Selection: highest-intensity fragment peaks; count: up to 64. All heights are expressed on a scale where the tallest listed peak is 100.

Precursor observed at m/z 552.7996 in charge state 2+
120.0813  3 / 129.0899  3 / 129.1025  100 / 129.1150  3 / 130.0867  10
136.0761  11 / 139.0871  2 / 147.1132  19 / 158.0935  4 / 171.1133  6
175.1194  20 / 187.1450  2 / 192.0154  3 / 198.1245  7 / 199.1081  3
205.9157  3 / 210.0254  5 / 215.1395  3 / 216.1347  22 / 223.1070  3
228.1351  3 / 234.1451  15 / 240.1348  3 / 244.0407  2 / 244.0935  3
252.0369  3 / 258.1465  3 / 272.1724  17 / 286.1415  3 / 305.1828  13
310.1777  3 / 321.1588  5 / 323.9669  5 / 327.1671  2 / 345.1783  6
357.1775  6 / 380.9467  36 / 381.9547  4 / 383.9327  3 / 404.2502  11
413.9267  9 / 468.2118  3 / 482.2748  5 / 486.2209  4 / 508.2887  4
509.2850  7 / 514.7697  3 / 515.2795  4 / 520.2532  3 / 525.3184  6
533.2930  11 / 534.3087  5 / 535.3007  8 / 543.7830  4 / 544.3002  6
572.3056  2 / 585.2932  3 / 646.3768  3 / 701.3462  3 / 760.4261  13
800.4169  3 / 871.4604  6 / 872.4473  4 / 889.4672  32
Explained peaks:
m/z 129.1025: y1-H2O
m/z 130.0867: y1-NH3
m/z 147.1132: y1
m/z 198.1245: b2-H2O
m/z 199.1081: b2-NH3
m/z 216.1347: b2
m/z 234.1451: y2
m/z 258.1465: y5-H2O++
m/z 305.1828: y3
m/z 327.1671: b3-H2O
m/z 345.1783: b3
m/z 357.1775: int(ENI)
m/z 404.2502: y4
m/z 486.2209: int(ENIE)
m/z 509.2850: y9++
m/z 515.2795: y5-H2O
m/z 533.2930: y5
m/z 572.3056: b5
m/z 646.3768: y6
m/z 701.3462: b6
m/z 760.4261: y7
m/z 800.4169: b7
m/z 871.4604: b8
m/z 872.4473: y8-NH3
m/z 889.4672: y8
Putative peptide: SKENIEVASK
ID confidence: 99%
Formula: C46H81N13O18; Error: +2.2 ppm; Backbone bonds with an ion: 9 of 9; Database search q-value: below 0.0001; From protein: Deoxyribonuclease TATDN1 (A0A8R2HUC3); Organism: Bombyx mori; Neutral mass: 1103.585 Da; Residues the ladder does not order: none

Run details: The biological material was derived from Bombyx mori. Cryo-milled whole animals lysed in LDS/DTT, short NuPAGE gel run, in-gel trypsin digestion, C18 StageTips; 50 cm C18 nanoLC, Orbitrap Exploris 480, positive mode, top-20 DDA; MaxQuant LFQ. Conditions of this sample: material: whole animal; time: pupa, day 3 post-pupation; stage: pupa. Enzymatic digestion was performed using trypsin. The spectra come from Orbitrap Exploris 480, and fragmentation was by HCD.